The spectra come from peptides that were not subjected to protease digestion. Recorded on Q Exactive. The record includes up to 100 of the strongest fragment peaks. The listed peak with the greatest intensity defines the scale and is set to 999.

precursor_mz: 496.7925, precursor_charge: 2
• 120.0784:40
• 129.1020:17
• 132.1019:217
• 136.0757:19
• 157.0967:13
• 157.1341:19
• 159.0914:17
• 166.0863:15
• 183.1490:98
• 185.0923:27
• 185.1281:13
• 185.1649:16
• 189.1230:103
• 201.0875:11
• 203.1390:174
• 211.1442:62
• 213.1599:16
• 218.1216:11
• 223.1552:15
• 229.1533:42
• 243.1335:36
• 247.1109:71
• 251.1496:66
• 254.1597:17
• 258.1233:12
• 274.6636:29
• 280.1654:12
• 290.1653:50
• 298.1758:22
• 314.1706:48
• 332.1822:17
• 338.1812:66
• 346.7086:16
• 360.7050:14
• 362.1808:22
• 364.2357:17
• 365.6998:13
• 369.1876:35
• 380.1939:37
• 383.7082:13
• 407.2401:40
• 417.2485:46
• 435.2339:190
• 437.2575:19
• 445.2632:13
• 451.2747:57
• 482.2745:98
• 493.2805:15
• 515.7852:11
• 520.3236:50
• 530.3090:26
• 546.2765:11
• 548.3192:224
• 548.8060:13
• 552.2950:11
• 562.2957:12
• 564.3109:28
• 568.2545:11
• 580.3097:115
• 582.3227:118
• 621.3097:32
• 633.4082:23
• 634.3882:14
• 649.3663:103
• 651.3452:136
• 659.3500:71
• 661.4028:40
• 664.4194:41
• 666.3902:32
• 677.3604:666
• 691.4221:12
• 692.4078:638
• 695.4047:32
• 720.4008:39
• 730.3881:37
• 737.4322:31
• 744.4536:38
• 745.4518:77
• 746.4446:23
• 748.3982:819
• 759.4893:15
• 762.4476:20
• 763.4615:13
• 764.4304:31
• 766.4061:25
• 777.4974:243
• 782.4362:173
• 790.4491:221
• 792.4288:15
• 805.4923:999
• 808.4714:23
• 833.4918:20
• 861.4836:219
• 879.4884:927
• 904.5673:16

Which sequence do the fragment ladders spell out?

Neutral precursor mass: 991.570 Da, from m/z 496.7925 at charge 2+.

y series, C-terminal residue first, counted from water plus a proton (19.018):
y1 132.1019: +113.0841 = L/I
y2 203.1390: +71.0371 = A
y3 332.1822: +129.0432 = E
y4 445.2632: +113.0810 = L/I
y5 582.3227: +137.0595 = H
y6 695.4047: +113.0820 = L/I
y7 782.4362: +87.0315 = S
y8 879.4884: +97.0522 = P
Between the last y ion and the whole peptide (MH+): 113.09 = L/I

b series, N-terminal residue first, counted from a proton (1.007):
b2 211.1442: +210.1369 = maybe L/I + P; order not shown
b3 298.1758: +87.0316 = S
b5 548.3192: +250.1434 = maybe H + L/I; order not shown
b6 661.4028: +113.0836 = L/I
b7 790.4491: +129.0463 = E
b8 861.4836: +71.0345 = A
Delta (MH+ - H2O - last b): 113.08 = L/I

This spectrum was matched to LPSIHLEAL, which has a computed mass of 991.570 Da. Note that the steps do not separate L from I.

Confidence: secure, 99%
Identified fragments: y1 = 132.1019; a2 = 183.1490; y2-H2O = 185.1281; y2 = 203.1390; b2 = 211.1442; b5^2 = 274.6636; b3-H2O = 280.1654; b3 = 298.1758; y3-H2O = 314.1706; y3 = 332.1822; int SIH = 338.1812; int HLE-H2O = 362.1808; int IHL = 364.2357; int HLE = 380.1939; int PSIH = 435.2339; y4 = 445.2632; int IHLE = 493.2805; a5 = 520.3236; b5-H2O = 530.3090; b5 = 548.3192; y5-H2O = 564.3109; y5 = 582.3227; a6 = 633.4082; b6 = 661.4028; int PSIHLE = 677.3604; y6 = 695.4047; a7 = 762.4476; y7-H2O = 764.4304; y7 = 782.4362; b7 = 790.4491; a8 = 833.4918; b8 = 861.4836; y8 = 879.4884